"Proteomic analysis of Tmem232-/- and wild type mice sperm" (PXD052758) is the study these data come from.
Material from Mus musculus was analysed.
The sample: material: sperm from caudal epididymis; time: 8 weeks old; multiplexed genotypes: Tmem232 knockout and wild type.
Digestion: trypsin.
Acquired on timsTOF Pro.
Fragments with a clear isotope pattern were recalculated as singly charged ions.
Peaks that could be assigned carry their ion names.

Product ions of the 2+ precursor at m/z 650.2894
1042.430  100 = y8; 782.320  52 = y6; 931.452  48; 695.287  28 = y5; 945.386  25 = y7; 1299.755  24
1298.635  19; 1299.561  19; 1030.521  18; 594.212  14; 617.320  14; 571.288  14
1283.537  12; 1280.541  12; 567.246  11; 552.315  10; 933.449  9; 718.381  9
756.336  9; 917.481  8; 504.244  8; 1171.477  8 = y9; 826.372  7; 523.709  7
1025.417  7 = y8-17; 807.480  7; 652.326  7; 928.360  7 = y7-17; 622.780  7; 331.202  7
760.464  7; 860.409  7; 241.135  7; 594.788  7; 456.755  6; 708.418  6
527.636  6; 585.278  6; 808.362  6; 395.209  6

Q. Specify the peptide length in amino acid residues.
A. Peptide length = 10 residues.

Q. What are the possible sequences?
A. KEPYSEEMMR
Estimated probability: 99%

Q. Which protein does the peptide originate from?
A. Tight junction protein 1 (Tjp1, P39447), residues 1005 to 1014.